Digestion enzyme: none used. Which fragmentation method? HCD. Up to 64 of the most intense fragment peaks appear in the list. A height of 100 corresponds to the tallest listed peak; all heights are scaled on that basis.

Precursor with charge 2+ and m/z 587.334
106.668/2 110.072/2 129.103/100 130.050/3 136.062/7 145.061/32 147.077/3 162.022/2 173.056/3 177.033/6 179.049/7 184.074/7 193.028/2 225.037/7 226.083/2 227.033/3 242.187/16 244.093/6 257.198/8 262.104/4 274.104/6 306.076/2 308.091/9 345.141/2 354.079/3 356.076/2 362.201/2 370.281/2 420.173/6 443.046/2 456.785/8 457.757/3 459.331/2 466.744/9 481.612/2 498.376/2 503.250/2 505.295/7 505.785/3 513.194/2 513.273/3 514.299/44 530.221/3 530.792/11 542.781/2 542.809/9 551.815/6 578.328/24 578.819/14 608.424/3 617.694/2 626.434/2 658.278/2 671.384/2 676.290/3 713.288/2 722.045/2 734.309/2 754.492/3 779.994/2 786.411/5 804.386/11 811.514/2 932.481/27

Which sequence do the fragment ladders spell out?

Since the precursor at m/z 587.334 has charge 2+, its neutral mass is 1172.653 Da.

The y series is read from the C-terminus and starts from water plus a proton (19.018):
y? 147.077: +128.059 = maybe Q, or A + G; order not shown
y? 262.104: +115.027 = D
y? 420.173: +158.069 = maybe A + S, or G + T; order not shown
y? 676.290: +256.117 = a mass that would fit Q + Q
y? 804.386: +128.096 = K
y? 932.481: +128.095 = K
From: last y ion; to: whole peptide (MH+); difference: 241.18 = maybe K + L/I; order not shown

b series, read from the N-terminus, beginning at a proton (1.007):
b2 242.187: +241.180 = maybe K + L/I; order not shown
b3 370.281: +128.094 = K
b4 498.376: +128.095 = K
b5 626.434: +128.058 = Q
b6 754.492: +128.058 = Q
b7 811.514: +57.022 = G

Between the cleavages of b 811.514 and y 262.104, by the precursor mass: 101.05 = T

Partial sequence: <241.180>KKQQGTD<128.059>.

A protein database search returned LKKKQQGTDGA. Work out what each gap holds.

241.180: LK, 241.179 by calculation
128.059: GA, 128.059 by calculation
Its calculated mass is 1172.651 Da, and the precursor gives 1172.653.

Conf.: 99%
Peak annotations: {"514.299": "b_9++", "145.061": "DG-CO internal", "932.481": "y_9+", "578.328": "precursor-H2O++", "242.187": "b_2+", "578.819": "precursor-NH3++", "530.792": "y_10++", "804.386": "y_8+", "466.744": "y_9++", "542.809": "b_10++", "257.198": "KK internal", "456.785": "b_8++", "505.295": "b_9-H2O++", "244.093": "y_3-H2O+", "274.104": "GTD internal", "420.173": "y_5+", "262.104": "y_3+", "608.424": "b_5-H2O+", "147.077": "y_2+", "505.785": "b_9-NH3++", "754.492": "b_6+", "530.221": "y_6-H2O+", "676.290": "y_7+", "173.056": "DG internal", "370.281": "b_3+", "626.434": "b_5+", "498.376": "b_4+", "658.278": "y_7-H2O+", "811.514": "b_7+", "345.141": "y_4-H2O+"}